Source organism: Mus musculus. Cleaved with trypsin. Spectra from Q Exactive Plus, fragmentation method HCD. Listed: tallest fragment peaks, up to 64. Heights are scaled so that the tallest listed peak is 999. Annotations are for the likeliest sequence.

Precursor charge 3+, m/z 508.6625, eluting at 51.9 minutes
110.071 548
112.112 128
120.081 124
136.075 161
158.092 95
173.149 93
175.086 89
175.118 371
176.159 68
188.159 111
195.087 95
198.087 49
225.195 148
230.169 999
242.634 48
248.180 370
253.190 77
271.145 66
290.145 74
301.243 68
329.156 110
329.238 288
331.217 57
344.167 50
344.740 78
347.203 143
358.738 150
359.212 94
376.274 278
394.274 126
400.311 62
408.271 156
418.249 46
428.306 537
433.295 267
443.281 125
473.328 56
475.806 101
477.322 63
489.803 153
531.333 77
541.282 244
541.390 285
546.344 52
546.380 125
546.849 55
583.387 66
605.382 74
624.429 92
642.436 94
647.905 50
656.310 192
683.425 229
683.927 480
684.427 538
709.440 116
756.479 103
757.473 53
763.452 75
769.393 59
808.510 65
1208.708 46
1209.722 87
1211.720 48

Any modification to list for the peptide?
Yes. To be listed: a TMT 6/10/11-plex tag on the N-terminus, a TMT 6/10/11-plex tag on K2 and a TMT 6/10/11-plex tag on K7.

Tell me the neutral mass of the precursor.
With 1.00728 as the proton mass, (m/z − 1.00728) × 3 = 1522.966 Da.

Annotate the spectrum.
- 230.169: intact tag
- 376.274: y1
- 433.295: y2
- 136.075: Imm-Y
- 408.271: b3^2
- 489.803: b4^2
- 358.738: b2^2
- 546.380: y3
- 709.440: y4
- 359.212: b1
- 583.387: y6^2
- 808.510: y5
- 331.217: a1
- 546.849: b5^2+i
- 546.344: b5^2

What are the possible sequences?
(tmt)-EK(tmt)VYIGK(tmt)
Confidence: confident

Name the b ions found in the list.
b1, b2, b3, b4 and b5.

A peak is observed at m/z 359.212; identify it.
m/z 359.212 is b1: the first residue (E), charge 1+.

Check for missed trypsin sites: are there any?
The enzyme failed to cut after K2, giving a count of 1.

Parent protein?
Exportin-1 (Xpo1, Q6P5F9), residues 123 to 129.